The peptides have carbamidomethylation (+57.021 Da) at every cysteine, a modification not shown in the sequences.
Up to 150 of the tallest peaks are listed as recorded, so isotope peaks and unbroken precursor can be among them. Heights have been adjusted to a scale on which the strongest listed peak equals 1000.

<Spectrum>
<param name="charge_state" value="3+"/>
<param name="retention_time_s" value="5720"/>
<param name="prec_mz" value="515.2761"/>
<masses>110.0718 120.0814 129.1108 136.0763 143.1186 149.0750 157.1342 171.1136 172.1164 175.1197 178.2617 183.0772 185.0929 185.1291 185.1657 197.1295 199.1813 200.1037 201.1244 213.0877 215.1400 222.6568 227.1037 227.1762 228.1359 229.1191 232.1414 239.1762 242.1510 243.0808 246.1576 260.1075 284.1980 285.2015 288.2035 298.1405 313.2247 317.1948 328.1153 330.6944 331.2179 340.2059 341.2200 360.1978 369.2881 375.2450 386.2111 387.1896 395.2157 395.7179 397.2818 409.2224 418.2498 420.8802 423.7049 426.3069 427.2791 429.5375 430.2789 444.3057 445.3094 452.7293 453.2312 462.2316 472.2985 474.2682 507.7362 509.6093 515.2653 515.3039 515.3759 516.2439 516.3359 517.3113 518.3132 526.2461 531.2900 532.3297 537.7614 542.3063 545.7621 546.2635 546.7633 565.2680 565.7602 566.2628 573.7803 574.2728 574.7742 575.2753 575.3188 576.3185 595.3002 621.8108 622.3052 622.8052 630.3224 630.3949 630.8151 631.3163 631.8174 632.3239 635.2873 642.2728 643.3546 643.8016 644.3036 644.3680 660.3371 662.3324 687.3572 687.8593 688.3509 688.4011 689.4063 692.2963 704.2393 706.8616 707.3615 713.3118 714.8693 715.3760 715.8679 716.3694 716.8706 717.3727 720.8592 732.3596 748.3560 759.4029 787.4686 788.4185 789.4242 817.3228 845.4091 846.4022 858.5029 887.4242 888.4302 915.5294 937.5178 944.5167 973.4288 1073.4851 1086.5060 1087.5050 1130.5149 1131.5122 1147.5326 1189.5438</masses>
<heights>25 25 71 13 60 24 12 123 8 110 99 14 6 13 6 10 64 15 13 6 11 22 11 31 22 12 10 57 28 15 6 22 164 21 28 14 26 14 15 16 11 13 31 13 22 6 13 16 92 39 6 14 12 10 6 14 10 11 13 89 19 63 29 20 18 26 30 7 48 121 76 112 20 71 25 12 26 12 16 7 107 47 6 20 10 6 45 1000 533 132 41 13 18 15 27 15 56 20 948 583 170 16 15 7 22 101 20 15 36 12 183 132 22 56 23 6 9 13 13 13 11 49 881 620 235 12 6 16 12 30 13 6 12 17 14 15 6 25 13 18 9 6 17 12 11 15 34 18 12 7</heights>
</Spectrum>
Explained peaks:
175.1197,y1
288.2035,y2
444.3057,y3
222.6568,y3(2+)
330.6944,y5(2+)
789.4242,y6
395.2157,y6(2+)
452.7293,y7(2+)
545.7621,y9(2+)
1147.5326,y10
574.2728,y10(2+)
630.8151,y11(2+)
420.8802,y11(3+)
687.3572,y12(2+)
715.8679,y13(2+)
171.1136,b2
284.1980,b3
397.2818,b4
427.2791,y3-NH3
542.3063,y4-NH3
643.3546,y5-NH3
386.2111,y6-H2O(2+)
887.4242,y7-NH3
1073.4851,y9-NH3
1130.5149,y10-NH3
565.2680,y10-H2O(2+)
565.7602,y10-NH3(2+)
621.8108,y11-H2O(2+)
622.3052,y11-NH3(2+)
706.8616,y13-H2O(2+)
707.3615,y13-NH3(2+)
143.1186,a2
369.2881,a4
199.1813,int. IL-CO
227.1762,int. IL
228.1359,int. LGG
341.2200,int. GILG
172.1164,b2 isotope
285.2015,b3 isotope
395.7179,y6(2+) isotope
445.3094,y3 isotope
453.2312,y7(2+) isotope
546.2635,y9(2+) isotope
546.7633,y9(2+) 2nd isotope
566.2628,y10-NH3(2+) isotope
574.7742,y10(2+) isotope
575.2753,y10(2+) 2nd isotope
622.8052,y11-NH3(2+) isotope
631.3163,y11(2+) isotope
631.8174,y11(2+) 2nd isotope
632.3239,y11(2+) 3rd isotope
687.8593,y12(2+) isotope
716.3694,y13(2+) isotope
716.8706,y13(2+) 2nd isotope
717.3727,y13(2+) 3rd isotope
888.4302,y7-NH3 isotope
1131.5122,y10-NH3 isotope
Peptide call: IGILGGEN[Deamidated]ETDRLR
How sure: 99%
PTMs: deamidation on N8
Calculated mass: 1542.8002 Da
Error: +4.1 ppm
Matched intensity: 76%
Protein match: Probable phosphonate ABC transporter, substrate-binding protein (RHE_CH00159, Q2KDV2)
Protein positions: 29-42
Species: Rhizobium etli
Precursor neutral mass: 1542.806 Da
Residues the ladder does not order: G6-E7, T10-D11

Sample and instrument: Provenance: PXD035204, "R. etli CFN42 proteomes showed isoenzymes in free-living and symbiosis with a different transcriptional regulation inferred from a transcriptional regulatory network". organism=Rhizobium etli CFN 42. Sample conditions: strain: CFN42; material: bacteroids from root nodules; setting: symbiosis with Phaseolus vulgaris; time: 18 days post-inoculation. The digestion used trypsin. Instrument: LTQ (fragmentation by HCD).